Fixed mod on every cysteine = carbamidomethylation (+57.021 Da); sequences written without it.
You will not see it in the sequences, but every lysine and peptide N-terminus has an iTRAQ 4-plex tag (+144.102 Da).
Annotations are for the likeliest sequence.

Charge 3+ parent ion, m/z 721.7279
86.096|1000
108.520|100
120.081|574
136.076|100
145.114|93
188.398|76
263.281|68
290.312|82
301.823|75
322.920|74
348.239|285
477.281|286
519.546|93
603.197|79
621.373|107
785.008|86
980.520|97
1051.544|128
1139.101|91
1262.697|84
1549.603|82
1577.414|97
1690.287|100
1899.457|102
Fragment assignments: 86.10 (Imm-L/I), 120.08 (Imm-F), 136.08 (Imm-Y), 348.24 (y2), 477.28 (y3), 621.37 (b4), 980.52 (b9), 1051.54 (b10)
Interpretation: ISYISTGGGAFLEFVEGK
ID confidence: 90%
Close rivals: none in contention
Mods: only the fixed ones | Chemical formula: C95[13C]6H155N21[15N]2O29 | Calculated mass: 2162.1503 Da | Precursor error: +5.3 ppm | Share of listed intensity explained: 65% | Bond coverage: 5 of 17 | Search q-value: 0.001 | Precursor neutral mass: 2162.162 Da | Order taken from the database: I1-I4, S5-G9, F11-V15, G17-K18

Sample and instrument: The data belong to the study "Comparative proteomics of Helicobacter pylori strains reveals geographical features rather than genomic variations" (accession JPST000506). Conditions of this sample: organism: Helicobacter pylori. The protein sample was treated with trypsin for digestion.